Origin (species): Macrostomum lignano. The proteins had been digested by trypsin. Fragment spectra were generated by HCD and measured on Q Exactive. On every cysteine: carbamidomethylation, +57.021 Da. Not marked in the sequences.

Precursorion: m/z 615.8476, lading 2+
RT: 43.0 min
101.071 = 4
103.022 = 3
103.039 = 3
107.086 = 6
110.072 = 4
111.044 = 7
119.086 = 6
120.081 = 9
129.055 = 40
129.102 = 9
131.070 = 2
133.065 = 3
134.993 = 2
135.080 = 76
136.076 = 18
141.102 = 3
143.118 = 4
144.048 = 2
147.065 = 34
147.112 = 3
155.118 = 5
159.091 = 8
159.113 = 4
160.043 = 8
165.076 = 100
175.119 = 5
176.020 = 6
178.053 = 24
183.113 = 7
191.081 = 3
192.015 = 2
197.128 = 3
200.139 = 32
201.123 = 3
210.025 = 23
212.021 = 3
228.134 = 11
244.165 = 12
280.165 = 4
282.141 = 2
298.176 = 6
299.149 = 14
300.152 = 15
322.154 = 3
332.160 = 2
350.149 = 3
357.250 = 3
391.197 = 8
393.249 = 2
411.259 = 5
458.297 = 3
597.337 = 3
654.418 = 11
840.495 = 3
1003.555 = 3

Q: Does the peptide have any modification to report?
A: No reportable modification.

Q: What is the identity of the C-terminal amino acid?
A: Lysine [K].

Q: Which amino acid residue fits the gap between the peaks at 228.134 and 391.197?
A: The peaks are 163.063 apart, matching tyrosine (Y) with residue mass 163.063.

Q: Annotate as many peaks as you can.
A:
y(1)-H2O	129.10
imm(Y)	136.08
y(1)	147.11
imm(W)	159.09
a(2)	200.14
b(2)	228.13
y(2)	244.17
y(3)	357.25
b(3)	391.20
y(4)	458.30
y(6)	654.42
y(7)	840.50
y(8)	1003.56

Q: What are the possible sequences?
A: NLYWPVTLPK
Posterior probability: 0.99
Runners-up: none

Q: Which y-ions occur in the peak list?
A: y1, y2, y3, y4, y6, y7 and y8.

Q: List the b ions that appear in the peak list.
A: b2 and b3.

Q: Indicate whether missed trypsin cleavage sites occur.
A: There are none.